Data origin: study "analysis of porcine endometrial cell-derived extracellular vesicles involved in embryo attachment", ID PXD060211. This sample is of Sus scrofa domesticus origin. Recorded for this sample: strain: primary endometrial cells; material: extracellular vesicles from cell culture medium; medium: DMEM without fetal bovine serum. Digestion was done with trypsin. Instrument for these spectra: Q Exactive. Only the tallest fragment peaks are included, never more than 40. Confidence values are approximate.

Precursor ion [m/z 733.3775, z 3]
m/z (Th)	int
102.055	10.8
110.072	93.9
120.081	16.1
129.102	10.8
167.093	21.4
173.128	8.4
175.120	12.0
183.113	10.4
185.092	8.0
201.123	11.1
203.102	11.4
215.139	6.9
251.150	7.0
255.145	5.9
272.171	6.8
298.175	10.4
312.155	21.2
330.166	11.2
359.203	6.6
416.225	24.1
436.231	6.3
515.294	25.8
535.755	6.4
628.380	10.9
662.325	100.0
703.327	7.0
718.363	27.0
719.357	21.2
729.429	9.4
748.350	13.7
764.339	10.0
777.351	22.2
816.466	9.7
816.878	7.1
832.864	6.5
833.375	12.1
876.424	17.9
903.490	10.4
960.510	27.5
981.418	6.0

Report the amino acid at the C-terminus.
R, arginine.

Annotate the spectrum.
m/z 175.120: y1
m/z 185.092: b2-H2O
m/z 203.102: b2
m/z 255.145: y2-NH3
m/z 272.171: y2
m/z 298.175: b3-H2O
m/z 359.203: y3
m/z 416.225: y4
m/z 515.294: y5
m/z 628.380: y6
m/z 729.429: y7
m/z 816.466: y8
m/z 876.424: b9-H2O
m/z 903.490: y9
m/z 960.510: y10

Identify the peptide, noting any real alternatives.
  TTITTTTSSSSGLGSSTIVGSPR (99%)